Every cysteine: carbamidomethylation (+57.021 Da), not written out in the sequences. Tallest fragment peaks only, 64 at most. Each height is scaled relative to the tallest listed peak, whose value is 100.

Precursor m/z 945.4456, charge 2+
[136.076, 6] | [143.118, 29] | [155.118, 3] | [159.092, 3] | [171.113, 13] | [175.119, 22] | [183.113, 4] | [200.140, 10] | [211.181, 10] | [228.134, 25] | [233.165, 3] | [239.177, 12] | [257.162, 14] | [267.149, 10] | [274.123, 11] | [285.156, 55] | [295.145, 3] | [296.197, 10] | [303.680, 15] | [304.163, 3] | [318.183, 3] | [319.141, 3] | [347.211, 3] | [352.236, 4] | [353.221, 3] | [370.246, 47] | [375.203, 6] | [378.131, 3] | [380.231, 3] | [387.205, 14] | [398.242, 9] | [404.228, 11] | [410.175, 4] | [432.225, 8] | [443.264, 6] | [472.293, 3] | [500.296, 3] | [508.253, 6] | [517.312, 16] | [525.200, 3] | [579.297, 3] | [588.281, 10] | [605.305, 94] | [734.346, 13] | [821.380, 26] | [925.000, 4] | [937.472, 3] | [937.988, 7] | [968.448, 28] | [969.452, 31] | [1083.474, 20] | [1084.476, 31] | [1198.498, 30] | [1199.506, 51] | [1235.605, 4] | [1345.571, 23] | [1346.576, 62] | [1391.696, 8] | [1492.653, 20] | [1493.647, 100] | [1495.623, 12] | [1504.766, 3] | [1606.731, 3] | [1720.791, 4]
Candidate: GIGGIFFDDFSEPGFER
Probability: 0.80
Lower-ranked matches: GIGGIFFDDYAEPGFER, probability 0.20
Different peptides fit this precursor.
Neutral mass: 1888.877 Da
Annotated peaks, taking the likeliest candidate: 143.118 is a2 | 171.113 is b2 | 175.119 is y1 | 200.140 is a3 | 228.134 is b3 | 257.162 is a4 | 267.149 is internal FF-28 | 285.156 is b4 | 295.145 is internal FF | 304.163 is y2 | 318.183 is internal GIF | 370.246 is a5 | 375.203 is internal GGIF | 378.131 is internal FDD | 380.231 is b5-18 | 398.242 is b5 | 508.253 is y4 | 525.200 is internal FFDD | 588.281 is y5-17 | 605.305 is y5 | 734.346 is y6 | 821.380 is y7 | 968.448 is y8 | 969.452 is y8 isotope | 1083.474 is y9 | 1198.498 is y10 | 1345.571 is y11 | 1492.653 is y12

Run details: Material from Burkholderia sp. H5.7(2011) was analysed. Experimental condition: strain: SRS-46; genome: SAMN08567954; material: cells; treatment: untreated (no uranium); dose: 0 µM uranium; time: 1 day; medium: 4 M medium with 0.04% yeast extract. Enzyme used for proteolysis: trypsin. Analysis was carried out on Q Exactive.